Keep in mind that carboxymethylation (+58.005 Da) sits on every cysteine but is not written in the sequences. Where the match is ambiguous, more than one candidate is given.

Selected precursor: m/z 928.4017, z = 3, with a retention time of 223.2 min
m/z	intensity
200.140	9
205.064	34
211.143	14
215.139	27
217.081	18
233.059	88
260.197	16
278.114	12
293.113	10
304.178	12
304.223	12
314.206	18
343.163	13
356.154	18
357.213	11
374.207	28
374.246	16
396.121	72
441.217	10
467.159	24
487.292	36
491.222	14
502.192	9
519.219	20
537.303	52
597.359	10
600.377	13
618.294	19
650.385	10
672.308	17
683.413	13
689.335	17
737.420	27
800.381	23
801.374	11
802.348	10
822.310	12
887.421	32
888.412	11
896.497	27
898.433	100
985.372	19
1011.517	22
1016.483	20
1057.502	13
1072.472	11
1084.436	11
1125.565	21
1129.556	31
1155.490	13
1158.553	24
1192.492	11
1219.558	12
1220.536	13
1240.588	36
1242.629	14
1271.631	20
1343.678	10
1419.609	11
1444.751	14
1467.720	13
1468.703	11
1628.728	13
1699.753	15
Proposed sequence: CAYAPSGNYVACGGLDNICSIYNLK
Probability: 0.99
Alternative assignments: nothing close
Molecular formula: C119H179N29O42S3
Theoretical neutral mass: 2782.1925 Da
Mass error: -3.3 ppm
Share of listed intensity explained: 51%
Precursor neutral mass: 2782.183 Da
Order not shown by the fragments: C1-A2, P5-N8, G13-L15, Y22-N23, L24-K25
Peak annotations: 260.197 (y2) | 537.303 (y4) | 650.385 (y5) | 737.420 (y6) | 898.433 (y7) | 1011.517 (y8) | 1125.565 (y9) | 1240.588 (y10) | 1467.720 (y13) | 1628.728 (y14) | 1699.753 (y15) | 233.059 (b2) | 396.121 (b3) | 467.159 (b4) | 822.310 (b8) | 985.372 (b9) | 1084.436 (b10) | 1155.490 (b11) | 357.213 (y3-NH3) | 205.064 (a2) | 278.114 (NY internal) | 343.163 (LDN internal) | 356.154 (PSGN internal) | 519.219 (PSGNY internal)

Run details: Species in the dataset: Callithrix jacchus and Mus musculus. The sample: health: normal; time: adult; extract: postsynaptic density fraction. Proteolysis was carried out with trypsin. Spectra were recorded on Q Exactive HF-X using HCD fragmentation.